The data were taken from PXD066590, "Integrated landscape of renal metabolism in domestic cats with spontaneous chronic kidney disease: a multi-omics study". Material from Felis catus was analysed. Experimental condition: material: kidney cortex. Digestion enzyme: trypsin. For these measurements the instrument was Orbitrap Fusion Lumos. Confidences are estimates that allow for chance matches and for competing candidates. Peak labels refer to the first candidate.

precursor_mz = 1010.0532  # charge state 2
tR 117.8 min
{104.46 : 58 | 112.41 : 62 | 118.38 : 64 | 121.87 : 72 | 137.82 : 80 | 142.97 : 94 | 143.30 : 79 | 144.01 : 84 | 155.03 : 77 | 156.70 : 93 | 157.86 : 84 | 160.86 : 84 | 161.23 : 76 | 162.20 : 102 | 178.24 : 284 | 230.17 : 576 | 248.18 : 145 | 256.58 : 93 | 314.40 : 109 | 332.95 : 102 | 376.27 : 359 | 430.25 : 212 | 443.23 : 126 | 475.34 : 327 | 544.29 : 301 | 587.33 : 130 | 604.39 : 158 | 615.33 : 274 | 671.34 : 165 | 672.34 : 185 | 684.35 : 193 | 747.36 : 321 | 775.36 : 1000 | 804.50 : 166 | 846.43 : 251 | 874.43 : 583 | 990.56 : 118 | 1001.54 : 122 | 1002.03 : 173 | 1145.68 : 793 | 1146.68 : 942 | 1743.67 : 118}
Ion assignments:
376.27  y1 +K(tmt)
475.34  y2 +V
604.39  y3 +E
804.50  y5 +TV
1145.68  y8 +PPF
430.25  b2 +(tmt)-AE
544.29  b3 +N
615.33  b4 +A
775.36  b5 +C(cam)
874.43  b6 +V
587.33  a4
747.36  a5
846.43  a6
1001.54  p-NH3 2+
443.23  int. PPFT
671.34  int. PPFTVE
230.17  whole tag
1002.03  p-NH3 2+ isotope
1146.68  y8 isotope
Leading candidate: (tmt)-AENAC(cam)VPPFTVEVK(tmt)
Confidence in the match: very strong
Molecular formula: C85[13C]8H149N19[15N]2O26S; Mass error: +0.3 ppm; Explained intensity: 74%; Backbone bonds with an ion: 9 of 13; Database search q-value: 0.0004; Organism: Felis catus; Precursor neutral mass: 2018.092 Da; Order not fixed by the main ion series: A1-E2, P7-F9, T10-V11